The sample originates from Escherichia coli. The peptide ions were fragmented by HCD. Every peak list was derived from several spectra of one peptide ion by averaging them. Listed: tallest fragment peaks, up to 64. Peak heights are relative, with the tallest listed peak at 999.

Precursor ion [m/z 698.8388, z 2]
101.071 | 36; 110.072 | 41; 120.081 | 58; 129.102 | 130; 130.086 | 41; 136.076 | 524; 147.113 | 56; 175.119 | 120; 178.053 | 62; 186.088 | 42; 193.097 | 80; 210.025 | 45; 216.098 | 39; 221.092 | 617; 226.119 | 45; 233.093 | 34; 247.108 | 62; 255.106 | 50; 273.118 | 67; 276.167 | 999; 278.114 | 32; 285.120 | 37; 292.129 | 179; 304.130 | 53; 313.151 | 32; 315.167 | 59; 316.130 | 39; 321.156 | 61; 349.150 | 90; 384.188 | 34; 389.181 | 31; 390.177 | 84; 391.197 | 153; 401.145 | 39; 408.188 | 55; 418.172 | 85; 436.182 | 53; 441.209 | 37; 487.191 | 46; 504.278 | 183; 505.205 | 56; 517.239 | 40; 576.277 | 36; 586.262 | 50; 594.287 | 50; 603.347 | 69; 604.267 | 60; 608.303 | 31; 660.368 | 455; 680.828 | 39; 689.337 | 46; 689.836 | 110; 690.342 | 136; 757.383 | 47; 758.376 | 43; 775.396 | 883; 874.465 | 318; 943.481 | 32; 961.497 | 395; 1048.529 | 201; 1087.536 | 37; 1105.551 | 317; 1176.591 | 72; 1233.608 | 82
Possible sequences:
1) YGAGSSVN[+0.9840]GVIDTR: 99%
Modifications: deamidation on N8
Chemical formula: C58H93N17O23
What each peak is: [(276.167, "y2"), (775.396, "y7"), (221.092, "b2"), (136.076, "immonium Y"), (660.368, "y6"), (961.497, "y9"), (874.465, "y8"), (1105.551, "y11"), (1048.529, "y10"), (504.278, "y4"), (292.129, "b3"), (391.197, "y3"), (690.342, "p-H2O(2+) 13C"), (175.119, "y1"), (689.836, "p-H2O(2+)"), (349.150, "b4"), (418.172, "b5-H2O"), (1233.608, "y13"), (193.097, "a2"), (1176.591, "y12"), (603.347, "y5"), (273.118, "internal GAGS"), (321.156, "a4"), (604.267, "b7-H2O"), (505.205, "b6-H2O"), (408.188, "a5"), (436.182, "b5"), (757.383, "y7-H2O"), (758.376, "y7-NH3"), (186.088, "internal GAG"), (216.098, "internal AGS"), (1087.536, "y11-H2O"), (943.481, "y9-H2O"), (608.303, "y13-H2O(2+)")]